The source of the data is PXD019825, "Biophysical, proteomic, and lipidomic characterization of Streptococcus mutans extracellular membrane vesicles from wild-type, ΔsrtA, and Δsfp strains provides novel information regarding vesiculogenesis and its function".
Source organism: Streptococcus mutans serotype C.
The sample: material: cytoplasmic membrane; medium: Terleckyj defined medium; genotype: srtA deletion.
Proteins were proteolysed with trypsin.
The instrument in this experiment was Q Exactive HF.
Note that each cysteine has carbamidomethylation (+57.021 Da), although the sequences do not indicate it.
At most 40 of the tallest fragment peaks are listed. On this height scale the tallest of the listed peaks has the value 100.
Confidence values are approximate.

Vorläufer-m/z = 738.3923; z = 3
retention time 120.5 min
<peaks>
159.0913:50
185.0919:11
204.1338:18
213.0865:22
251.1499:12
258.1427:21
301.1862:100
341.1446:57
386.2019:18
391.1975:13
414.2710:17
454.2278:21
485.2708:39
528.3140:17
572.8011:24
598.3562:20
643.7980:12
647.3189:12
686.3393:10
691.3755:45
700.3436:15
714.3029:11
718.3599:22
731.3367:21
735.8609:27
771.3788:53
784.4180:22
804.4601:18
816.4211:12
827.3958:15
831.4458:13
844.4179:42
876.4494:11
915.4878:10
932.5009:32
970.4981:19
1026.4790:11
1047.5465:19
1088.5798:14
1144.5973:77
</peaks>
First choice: SGIQVIADWVPDQIYNLPGK
Confidence: confident, 99%
Chemical formula: C102H157N25O30; Calculated monoisotopic mass: 2212.1528 Da; Error: +1.0 ppm; Matched intensity: 68%; Cleavages seen: 14 of 19; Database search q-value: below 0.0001; Source protein: Glucosyltransferase-S (gtfD, P49331); Protein positions: 953-972; Organism: Streptococcus mutans; Residues the ladder does not order: S1-I3, A7-D8, D12-Q13, G19-K20
Peaks accounted for:
<peaks>
159.0913:50 [W immonium]
185.0919:11 [int PD-CO]
204.1338:18 [y2]
213.0865:22 [int PD]
251.1499:12 [?]
258.1427:21 [b3]
301.1862:100 [y3]
341.1446:57 [int PDQ]
386.2019:18 [b4]
391.1975:13 [int IYN]
414.2710:17 [y4]
454.2278:21 [int PDQI]
485.2708:39 [b5]
528.3140:17 [y5]
572.8011:24 [y10²⁺]
598.3562:20 [b6]
643.7980:12 [?]
647.3189:12 [?]
686.3393:10 [?]
691.3755:45 [y6]
700.3436:15 [?]
714.3029:11 [?]
718.3599:22 [?]
731.3367:21 [int PDQIYN]
735.8609:27 [?]
771.3788:53 [?]
784.4180:22 [b8]
804.4601:18 [y7]
816.4211:12 [?]
827.3958:15 [?]
831.4458:13 [?]
844.4179:42 [?]
876.4494:11 [?]
915.4878:10 [y8-NH3]
932.5009:32 [?]
970.4981:19 [b9]
1026.4790:11 [?]
1047.5465:19 [y9]
1088.5798:14 [?]
1144.5973:77 [y10]
</peaks>
Likely co-fragmented peptide: HLEFFNTHPYIAAPILGVTLALEEEK/4 at m/z 738.89, with 251.15 (b2), 647.32 (y5), 718.36 (y6), 831.45 (y7), 1026.48 (b8), 1088.58 (y10)